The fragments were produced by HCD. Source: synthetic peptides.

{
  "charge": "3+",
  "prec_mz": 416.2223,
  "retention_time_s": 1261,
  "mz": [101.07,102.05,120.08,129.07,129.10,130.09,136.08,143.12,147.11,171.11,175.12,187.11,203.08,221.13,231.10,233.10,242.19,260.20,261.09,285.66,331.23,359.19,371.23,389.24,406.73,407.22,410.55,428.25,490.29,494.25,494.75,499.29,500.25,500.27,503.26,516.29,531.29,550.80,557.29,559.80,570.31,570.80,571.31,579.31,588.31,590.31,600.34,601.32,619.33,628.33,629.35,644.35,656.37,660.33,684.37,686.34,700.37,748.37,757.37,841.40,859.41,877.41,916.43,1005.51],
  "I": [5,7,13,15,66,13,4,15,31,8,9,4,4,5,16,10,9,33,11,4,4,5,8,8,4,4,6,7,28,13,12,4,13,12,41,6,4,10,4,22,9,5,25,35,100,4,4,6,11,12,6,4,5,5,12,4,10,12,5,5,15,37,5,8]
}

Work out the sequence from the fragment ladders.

With m/z 416.2223 and charge 3+, the precursor has a neutral mass of 1245.645 Da.

y ladder, starting at 19.018 for water plus a proton, read from the C-terminus:
y1 147.11: +128.09 = K
y2 260.20: +113.09 = L/I
y3 389.24: +129.04 = E
y4 490.29: +101.05 = T
y5 619.33: +129.04 = E
y6 748.37: +129.04 = E
y7 877.41: +129.04 = E
y8 1005.51: +128.10 = K
Remainder from the last y ion to MH+: 241.14 = tentatively L/I + Q, order unknown

b series, read from the N-terminus, starting from a proton (1.007):
b(n) 129.07: +128.06 = tentatively Q, or A + G, order unknown
b(n) 499.29: +370.22 = unidentified residues
b(n) 628.33: +129.04 = E
b(n) 757.37: +129.04 = E

Between the cleavages of b 129.07 and y 1005.51, by the precursor mass: 113.08 = L/I

Partial sequence: [128.06 Da]LKEEETELK. Any L could be I.

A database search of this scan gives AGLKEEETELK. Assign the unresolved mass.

Gap 128.06 -> AG (128.059)
Total: 1245.645 Da calculated, 1245.645 Da from the precursor.

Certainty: 99%
Peak annotations:
y1 147.11
y2 260.20
y3 389.24
y4 490.29
y5 619.33
y6 748.37
y7 877.41
y8 1005.51
y8++ 503.26
y9++ 559.80
y10++ 588.31
b2 129.07
b5 499.29
b6 628.33
b7 757.37
y1-H2O 129.10
y1-NH3 130.09
y2-H2O 242.19
y3-H2O 371.23
y5-H2O 601.32
y7-H2O 859.41
y8-H2O++ 494.25
y8-NH3++ 494.75
y9-H2O++ 550.80
y10-H2O++ 579.31
b8-NH3 841.40
a2 101.07
parent-NH3+++ 410.55
int(GL-CO) 143.12
int(GL) 171.11
int(ET) 231.10
int(GLKE) 428.25
int(LKEE) 500.27
immonium E 102.05